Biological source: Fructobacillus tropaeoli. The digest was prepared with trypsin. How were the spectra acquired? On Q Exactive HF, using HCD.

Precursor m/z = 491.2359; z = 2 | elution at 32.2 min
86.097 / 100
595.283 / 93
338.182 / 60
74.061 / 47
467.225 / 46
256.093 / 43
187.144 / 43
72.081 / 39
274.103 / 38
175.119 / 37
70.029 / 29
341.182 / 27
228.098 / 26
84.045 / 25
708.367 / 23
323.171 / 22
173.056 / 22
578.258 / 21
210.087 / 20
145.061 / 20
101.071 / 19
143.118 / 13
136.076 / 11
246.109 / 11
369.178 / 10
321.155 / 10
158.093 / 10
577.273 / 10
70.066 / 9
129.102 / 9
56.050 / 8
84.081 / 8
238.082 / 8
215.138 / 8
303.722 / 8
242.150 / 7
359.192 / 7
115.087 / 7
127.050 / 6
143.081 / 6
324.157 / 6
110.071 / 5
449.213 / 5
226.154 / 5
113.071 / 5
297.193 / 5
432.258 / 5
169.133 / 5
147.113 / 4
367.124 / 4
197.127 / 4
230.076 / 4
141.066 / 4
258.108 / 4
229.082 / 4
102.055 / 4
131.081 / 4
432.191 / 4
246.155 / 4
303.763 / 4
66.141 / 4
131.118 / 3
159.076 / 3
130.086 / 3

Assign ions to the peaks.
{"immonium T": 74.061, "immonium E-H2O": 84.045, "immonium L/I": 86.097, "immonium Q": 101.071, "immonium E": 102.055, "internal GT-CO": 131.081, "immonium Y": 136.076, "internal GT-H2O": 141.066, "a2": 145.061, "y1-NH3": 158.093, "internal GT": 159.076, "b2": 173.056, "y1": 175.119, "internal TL-CO": 187.144, "internal TL-H2O": 197.127, "internal TL": 215.138, "internal LQ": 242.150, "a3": 246.109, "b3-H2O": 256.093, "internal QE": 258.108, "b3": 274.103, "y2-NH3": 321.155, "y2": 338.182, "b4-H2O": 369.178, "y3-H2O": 449.213, "y3": 467.225, "y4-H2O": 577.273, "y4-NH3": 578.258, "y4": 595.283, "y5": 708.367}

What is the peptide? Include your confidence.
DGTLQEYR
Assignment confidence: 0.99